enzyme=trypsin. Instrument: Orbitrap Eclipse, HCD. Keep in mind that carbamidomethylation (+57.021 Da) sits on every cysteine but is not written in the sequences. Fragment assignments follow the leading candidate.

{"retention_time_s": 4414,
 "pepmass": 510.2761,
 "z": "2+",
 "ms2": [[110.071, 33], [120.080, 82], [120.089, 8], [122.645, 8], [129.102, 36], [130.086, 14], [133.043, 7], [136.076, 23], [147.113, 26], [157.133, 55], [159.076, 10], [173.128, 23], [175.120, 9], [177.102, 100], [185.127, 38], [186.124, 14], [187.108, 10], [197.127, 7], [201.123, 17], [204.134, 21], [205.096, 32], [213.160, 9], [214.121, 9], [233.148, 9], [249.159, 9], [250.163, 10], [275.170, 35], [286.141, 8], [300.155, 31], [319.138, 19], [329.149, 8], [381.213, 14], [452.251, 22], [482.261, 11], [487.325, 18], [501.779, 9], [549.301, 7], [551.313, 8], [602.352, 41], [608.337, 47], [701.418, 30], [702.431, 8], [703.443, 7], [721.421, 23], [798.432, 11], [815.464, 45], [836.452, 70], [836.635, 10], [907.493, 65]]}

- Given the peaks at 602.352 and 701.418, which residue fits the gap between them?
  The two peaks differ by 99.066; this matches valine (V), residue mass 99.068.

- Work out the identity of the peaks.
  y1 147.113, y2 204.134, y3 275.170, y5 487.325, y6 602.352, y7 701.418, y8 815.464, b2 205.096, b3 319.138, y1-18 129.102, y1-17 130.086, y2-18 186.124, y2-17 187.108, y8-17 798.432, a2 177.102, internal LV 213.160, Imm-F 120.080

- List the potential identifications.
  GFNVDLVAGK - very high